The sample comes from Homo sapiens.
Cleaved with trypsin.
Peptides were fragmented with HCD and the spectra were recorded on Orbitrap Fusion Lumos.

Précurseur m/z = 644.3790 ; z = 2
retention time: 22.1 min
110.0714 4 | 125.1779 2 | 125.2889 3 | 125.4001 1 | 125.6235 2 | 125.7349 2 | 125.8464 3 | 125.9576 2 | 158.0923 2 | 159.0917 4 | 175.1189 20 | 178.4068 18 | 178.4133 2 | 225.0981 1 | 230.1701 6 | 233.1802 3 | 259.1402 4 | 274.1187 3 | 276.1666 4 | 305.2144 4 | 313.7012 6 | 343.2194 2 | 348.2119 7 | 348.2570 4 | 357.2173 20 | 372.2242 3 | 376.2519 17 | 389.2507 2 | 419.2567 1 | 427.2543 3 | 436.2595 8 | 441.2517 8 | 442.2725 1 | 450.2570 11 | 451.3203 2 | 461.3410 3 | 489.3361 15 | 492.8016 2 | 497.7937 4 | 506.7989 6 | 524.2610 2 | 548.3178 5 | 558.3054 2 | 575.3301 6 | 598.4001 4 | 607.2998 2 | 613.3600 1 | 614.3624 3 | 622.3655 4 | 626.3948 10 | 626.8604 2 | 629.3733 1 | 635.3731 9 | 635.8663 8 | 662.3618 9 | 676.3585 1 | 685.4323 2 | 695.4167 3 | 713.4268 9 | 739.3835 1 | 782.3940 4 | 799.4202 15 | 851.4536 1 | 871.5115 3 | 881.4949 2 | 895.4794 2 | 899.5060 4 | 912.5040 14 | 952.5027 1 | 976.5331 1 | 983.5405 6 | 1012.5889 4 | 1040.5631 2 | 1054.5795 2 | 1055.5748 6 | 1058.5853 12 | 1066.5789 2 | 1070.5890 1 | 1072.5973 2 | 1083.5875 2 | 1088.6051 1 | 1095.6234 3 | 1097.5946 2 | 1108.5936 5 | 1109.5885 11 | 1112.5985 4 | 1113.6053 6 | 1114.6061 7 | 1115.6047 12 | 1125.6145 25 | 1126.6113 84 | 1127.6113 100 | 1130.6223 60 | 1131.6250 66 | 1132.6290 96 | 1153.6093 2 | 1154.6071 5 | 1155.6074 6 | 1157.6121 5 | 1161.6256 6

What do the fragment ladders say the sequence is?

Precursor neutral mass is 1286.743 Da (m/z 644.3790, charge state 2+).

y fragments, read from the C-terminus, starting with one water and one proton (19.018):
y1 175.1189: +156.1011 = R
y2 276.1666: +101.0477 = T
y3 389.2507: +113.0841 = L/I
y4 575.3301: +186.0794 = W
y5 662.3618: +87.0317 = S
y6 799.4202: +137.0584 = H
y7 912.5040: +113.0838 = L/I
MH+ minus the last y ion: 375.25 = A with the terminal +304.21

The b series is read from the N-terminus and starts from a proton (1.007):
b1 376.2519: +375.2446 = A with the terminal +304.21
b2 489.3361: +113.0842 = L/I
b3 626.3948: +137.0587 = H
b4 713.4268: +87.0320 = S
b5 899.5060: +186.0792 = W
b6 1012.5889: +113.0829 = L/I
From the last b ion to the whole peptide (MH+, less water): 257.15 = a gap that fits R + T (order open)

The sequence assigned to this spectrum is [TMTpro]-AIHSWLTR, and its computed mass is 1286.742 Da. The mass differences alone cannot distinguish L from I.

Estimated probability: 0.99
Ion assignments: 110.0714 imm(H); 158.0923 y1-NH3; 159.0917 imm(W); 175.1189 y1; 259.1402 y2-NH3; 276.1666 y2; 305.2144 tag ion; 348.2119 b4-H2O++; 348.2570 a1; 357.2173 b4++; 372.2242 y3-NH3; 376.2519 b1; 389.2507 y3; 441.2517 b5-H2O++; 450.2570 b5++; 461.3410 a2; 489.3361 b2; 497.7937 b6-H2O++; 506.7989 b6++; 524.2610 int. IHSW; 548.3178 b7-H2O++; 558.3054 y4-NH3; 575.3301 y4; 598.4001 a3; 626.3948 b3; 635.3731 p-H2O++; 635.8663 p-NH3++; 662.3618 y5; 685.4323 a4; 695.4167 b4-H2O; 713.4268 b4; 782.3940 y6-NH3; 799.4202 y6; 871.5115 a5; 881.4949 b5-H2O; 895.4794 y7-NH3; 899.5060 b5; 912.5040 y7; 1012.5889 b6; 1095.6234 b7-H2O